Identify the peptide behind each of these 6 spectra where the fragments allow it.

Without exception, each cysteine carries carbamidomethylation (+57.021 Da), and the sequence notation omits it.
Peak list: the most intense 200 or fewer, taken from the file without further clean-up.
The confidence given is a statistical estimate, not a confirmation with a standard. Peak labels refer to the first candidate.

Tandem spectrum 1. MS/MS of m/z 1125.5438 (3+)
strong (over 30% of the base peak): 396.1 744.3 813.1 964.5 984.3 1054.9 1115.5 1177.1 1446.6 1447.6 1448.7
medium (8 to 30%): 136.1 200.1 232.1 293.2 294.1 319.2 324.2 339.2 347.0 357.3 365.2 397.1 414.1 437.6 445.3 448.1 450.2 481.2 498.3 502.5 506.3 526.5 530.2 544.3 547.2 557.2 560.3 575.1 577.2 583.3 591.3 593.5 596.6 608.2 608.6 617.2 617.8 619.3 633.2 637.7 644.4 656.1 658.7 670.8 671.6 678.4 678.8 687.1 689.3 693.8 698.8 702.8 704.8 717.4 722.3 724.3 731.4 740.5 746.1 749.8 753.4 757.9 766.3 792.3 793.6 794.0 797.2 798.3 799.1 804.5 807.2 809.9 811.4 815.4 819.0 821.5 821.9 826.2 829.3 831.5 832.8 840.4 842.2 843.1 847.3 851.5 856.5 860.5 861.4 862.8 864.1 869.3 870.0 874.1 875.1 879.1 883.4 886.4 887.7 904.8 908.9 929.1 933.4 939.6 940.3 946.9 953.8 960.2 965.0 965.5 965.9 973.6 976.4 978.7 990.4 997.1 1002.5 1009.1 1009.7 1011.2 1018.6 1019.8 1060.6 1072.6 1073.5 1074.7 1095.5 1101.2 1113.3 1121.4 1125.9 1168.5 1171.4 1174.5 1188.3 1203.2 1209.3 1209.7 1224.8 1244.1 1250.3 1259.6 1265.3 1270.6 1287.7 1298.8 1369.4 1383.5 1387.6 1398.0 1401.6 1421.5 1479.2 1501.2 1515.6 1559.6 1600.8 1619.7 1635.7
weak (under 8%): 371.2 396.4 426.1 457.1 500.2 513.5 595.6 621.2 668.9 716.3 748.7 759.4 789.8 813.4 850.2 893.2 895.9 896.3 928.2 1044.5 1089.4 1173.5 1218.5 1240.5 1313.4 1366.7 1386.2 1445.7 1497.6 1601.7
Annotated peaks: none made
Suggested sequence: unassigned

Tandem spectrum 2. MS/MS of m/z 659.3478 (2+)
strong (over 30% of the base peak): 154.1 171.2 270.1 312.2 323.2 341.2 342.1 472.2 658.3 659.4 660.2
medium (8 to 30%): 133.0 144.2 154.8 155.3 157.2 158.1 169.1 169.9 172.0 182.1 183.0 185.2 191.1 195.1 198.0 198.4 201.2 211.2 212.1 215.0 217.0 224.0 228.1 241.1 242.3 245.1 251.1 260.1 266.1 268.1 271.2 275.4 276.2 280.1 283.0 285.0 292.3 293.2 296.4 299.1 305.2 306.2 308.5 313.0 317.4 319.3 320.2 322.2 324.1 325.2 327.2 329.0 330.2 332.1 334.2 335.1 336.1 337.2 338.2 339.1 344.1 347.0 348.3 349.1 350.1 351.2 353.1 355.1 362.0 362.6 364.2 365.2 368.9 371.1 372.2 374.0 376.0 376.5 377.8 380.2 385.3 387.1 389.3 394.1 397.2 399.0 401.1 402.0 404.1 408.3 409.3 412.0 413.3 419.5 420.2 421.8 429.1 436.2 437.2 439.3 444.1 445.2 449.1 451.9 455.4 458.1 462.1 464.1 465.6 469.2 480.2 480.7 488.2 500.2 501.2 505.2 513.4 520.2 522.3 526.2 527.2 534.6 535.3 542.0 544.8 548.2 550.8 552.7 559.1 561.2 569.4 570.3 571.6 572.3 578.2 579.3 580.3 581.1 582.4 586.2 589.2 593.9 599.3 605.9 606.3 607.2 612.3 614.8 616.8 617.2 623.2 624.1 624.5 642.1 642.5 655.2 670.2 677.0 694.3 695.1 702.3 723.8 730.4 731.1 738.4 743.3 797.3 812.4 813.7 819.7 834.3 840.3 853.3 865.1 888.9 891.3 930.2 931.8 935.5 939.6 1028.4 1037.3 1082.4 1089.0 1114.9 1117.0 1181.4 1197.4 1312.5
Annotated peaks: none made
Suggested sequence: none found

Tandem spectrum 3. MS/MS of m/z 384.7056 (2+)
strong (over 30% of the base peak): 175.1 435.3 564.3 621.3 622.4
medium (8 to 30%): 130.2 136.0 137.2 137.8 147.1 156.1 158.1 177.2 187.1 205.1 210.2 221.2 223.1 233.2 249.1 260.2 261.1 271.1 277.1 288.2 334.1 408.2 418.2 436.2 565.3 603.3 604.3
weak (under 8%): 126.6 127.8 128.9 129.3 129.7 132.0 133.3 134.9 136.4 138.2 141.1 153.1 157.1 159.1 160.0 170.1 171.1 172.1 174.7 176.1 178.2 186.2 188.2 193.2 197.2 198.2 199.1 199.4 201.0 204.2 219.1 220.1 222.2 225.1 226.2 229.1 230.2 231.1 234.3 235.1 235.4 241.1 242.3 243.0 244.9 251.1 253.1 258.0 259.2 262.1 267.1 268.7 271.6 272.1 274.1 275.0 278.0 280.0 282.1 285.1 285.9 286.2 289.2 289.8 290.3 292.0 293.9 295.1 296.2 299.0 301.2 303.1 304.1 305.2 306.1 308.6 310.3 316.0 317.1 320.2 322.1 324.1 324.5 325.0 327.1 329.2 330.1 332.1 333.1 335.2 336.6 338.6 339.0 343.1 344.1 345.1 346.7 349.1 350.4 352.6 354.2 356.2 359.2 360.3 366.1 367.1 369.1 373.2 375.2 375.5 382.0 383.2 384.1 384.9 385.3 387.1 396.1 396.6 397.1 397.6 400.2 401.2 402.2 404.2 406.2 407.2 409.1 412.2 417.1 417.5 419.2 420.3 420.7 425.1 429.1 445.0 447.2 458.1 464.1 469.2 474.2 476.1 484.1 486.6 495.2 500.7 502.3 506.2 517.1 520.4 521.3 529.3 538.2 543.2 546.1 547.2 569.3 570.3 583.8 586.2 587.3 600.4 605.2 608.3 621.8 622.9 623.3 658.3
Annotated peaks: none made
Suggested sequence: none found

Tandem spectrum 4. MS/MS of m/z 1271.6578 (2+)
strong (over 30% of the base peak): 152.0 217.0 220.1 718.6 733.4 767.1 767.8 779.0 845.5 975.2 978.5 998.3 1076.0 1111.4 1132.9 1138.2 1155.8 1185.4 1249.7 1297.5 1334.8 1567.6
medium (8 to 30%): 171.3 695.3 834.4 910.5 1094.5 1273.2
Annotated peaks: none made
Suggested sequence: unidentified

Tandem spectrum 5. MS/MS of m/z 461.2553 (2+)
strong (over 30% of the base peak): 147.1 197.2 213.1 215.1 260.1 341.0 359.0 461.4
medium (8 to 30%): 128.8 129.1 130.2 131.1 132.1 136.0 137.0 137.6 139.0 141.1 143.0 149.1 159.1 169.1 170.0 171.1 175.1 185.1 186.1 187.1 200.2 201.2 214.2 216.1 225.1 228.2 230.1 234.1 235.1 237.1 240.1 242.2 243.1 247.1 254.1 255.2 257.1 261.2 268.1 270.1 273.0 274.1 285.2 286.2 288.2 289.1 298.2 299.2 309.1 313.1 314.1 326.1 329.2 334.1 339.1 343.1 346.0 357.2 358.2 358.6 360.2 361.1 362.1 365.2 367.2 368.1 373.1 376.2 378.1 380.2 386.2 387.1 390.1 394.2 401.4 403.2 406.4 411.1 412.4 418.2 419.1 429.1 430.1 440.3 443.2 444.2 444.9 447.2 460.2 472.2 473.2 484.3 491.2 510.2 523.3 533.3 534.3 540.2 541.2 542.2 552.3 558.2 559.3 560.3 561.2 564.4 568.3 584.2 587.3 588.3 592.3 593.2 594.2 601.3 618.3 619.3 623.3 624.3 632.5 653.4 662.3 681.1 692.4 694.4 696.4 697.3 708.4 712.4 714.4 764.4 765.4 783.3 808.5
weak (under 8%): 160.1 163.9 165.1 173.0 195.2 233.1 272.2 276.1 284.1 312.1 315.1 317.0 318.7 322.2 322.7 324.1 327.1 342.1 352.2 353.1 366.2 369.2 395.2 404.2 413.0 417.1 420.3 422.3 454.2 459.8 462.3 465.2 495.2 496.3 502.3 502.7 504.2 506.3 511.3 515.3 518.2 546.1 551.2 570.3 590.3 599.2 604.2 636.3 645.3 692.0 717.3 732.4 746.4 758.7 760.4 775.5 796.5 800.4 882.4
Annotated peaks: none made
Suggested sequence: no peptide assigned

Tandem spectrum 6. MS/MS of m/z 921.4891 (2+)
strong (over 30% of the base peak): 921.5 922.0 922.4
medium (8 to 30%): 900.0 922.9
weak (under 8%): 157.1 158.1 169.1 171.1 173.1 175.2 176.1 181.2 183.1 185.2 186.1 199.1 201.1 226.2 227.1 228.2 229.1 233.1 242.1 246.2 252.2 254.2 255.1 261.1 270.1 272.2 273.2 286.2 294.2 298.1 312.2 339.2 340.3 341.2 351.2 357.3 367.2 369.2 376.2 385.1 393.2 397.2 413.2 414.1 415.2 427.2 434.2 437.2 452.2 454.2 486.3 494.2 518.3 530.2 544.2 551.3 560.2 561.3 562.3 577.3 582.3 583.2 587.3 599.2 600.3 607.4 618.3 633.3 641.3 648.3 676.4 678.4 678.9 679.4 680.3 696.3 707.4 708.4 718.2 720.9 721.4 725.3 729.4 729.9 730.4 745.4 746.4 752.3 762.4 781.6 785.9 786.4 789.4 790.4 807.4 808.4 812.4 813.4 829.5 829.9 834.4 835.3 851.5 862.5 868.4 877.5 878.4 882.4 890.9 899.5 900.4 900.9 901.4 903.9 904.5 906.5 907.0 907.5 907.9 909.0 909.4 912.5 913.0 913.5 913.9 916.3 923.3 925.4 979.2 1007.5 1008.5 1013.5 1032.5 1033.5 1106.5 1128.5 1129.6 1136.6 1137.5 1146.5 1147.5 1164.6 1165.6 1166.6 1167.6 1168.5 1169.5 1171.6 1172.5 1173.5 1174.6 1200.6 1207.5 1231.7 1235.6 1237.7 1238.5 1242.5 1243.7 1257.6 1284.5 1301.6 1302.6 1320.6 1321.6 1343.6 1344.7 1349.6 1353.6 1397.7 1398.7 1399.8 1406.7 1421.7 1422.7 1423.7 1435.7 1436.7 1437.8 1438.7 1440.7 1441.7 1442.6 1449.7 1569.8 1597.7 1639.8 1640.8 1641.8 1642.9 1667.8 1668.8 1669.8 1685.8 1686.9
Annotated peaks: none made
Suggested sequence: unidentified

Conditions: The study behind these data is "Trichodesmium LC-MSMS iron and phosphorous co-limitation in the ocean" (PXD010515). The sample under study is from Trichodesmium erythraeum IMS101. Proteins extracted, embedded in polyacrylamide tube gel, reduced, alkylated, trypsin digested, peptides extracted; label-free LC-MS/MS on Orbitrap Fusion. Experimental condition: strain: IMS101. Protease: trypsin. Data acquired on Orbitrap Fusion. Expect fragment mass errors of up to 0.5 m/z.